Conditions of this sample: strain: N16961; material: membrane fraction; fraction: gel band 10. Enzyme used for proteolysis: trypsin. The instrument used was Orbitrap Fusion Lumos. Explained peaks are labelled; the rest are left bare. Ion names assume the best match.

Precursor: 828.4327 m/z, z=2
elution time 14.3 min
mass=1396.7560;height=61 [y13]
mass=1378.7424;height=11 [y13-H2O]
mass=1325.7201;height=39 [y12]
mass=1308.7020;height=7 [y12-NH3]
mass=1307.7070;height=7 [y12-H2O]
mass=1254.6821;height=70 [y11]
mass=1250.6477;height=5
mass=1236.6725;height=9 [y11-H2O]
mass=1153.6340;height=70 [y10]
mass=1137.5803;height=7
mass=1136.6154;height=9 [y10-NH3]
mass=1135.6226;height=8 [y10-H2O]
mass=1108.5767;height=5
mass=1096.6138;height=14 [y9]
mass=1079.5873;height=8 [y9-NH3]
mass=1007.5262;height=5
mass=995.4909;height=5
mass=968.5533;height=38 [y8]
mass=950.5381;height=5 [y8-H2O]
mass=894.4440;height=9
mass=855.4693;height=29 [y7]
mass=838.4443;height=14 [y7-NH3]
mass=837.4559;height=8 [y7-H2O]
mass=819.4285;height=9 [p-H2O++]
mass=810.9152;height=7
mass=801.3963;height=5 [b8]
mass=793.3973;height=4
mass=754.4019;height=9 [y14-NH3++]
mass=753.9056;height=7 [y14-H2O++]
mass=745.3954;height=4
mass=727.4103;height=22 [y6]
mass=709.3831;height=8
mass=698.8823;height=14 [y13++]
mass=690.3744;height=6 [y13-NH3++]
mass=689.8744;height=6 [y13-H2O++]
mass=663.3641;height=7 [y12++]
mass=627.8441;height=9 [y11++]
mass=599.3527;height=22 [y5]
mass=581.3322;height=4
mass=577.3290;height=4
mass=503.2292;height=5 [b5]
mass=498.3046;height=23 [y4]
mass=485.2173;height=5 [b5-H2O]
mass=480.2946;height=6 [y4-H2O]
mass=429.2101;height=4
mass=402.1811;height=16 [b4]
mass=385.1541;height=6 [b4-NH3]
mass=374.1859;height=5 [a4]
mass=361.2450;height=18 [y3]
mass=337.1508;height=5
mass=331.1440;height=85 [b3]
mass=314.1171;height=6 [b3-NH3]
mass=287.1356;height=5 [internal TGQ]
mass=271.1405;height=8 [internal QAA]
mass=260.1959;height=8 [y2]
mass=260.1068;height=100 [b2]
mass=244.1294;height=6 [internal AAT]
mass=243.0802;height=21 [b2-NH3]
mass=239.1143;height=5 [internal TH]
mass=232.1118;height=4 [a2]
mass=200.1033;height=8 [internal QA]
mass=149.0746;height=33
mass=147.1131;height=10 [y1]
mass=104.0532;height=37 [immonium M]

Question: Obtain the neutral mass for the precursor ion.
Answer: 1654.851 Da, found by subtracting 1.00728 from the m/z and multiplying the difference by 2.

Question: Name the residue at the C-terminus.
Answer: Residue: lysine (K).

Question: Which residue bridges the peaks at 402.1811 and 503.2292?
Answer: Gap: 101.0481 | Match: threonine (T) | Residue mass: 101.0477

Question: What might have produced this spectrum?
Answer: MQAATGQLQQTHTLK
Estimated confidence: confident

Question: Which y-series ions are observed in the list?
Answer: y1, y2, y3, y4, y5, y6, y7, y8, y9, y10, y11, y12 and y13.